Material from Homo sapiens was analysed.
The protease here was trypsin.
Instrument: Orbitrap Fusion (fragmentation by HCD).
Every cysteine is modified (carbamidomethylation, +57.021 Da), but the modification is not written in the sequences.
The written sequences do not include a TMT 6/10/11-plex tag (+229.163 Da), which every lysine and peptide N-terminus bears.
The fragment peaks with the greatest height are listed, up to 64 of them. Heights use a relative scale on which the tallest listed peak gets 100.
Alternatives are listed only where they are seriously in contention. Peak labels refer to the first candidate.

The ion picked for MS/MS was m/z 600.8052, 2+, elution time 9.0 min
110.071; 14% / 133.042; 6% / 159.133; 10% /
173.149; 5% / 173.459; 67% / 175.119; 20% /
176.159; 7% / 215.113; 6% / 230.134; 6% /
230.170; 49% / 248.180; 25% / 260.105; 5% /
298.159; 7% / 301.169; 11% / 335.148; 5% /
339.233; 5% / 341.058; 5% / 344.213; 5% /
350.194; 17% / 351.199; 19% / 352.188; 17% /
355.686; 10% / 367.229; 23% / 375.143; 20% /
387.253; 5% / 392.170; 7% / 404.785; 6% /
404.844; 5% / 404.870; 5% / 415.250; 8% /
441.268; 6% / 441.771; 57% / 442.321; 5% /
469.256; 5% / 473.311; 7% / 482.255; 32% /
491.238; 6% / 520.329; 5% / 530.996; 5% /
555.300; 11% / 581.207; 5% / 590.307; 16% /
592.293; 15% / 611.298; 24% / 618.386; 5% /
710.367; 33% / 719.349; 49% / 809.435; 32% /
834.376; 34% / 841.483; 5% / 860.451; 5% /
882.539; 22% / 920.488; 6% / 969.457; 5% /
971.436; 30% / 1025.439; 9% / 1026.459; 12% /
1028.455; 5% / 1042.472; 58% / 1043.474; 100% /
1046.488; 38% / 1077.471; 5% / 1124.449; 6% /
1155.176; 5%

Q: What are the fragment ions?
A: 175.12 y1 +R; 392.17 y3 +CG; 491.24 y4 +V; 590.31 y5 +V; 719.35 y6 +E; 834.38 y7 +D; 367.23 b1 +H; 482.26 b2 +D; 611.30 b3 +E; 710.37 b4 +V; 355.69 b4++; 809.44 b5 +V; 969.46 b6 +C; 215.11 y2-NH3; 375.14 y3-NH3; 339.23 a1; 592.29 prec-NH3++; 110.07 immonium H; 133.04 immonium C(cam); 230.17 cleaved tag

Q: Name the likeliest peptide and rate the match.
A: HDEVVCGR
Confidence: 0.99

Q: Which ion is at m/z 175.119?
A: Ion: y1. m/z: 175.119. Corresponds to the last residue (R), charge 1+.

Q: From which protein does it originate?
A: Serine/threonine-protein kinase RIO3 (RIOK3, O14730), residues 166 to 173.

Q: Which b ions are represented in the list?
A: b1, b2, b3, b4, b5 and b6.

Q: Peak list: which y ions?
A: y1, y3, y4, y5, y6 and y7.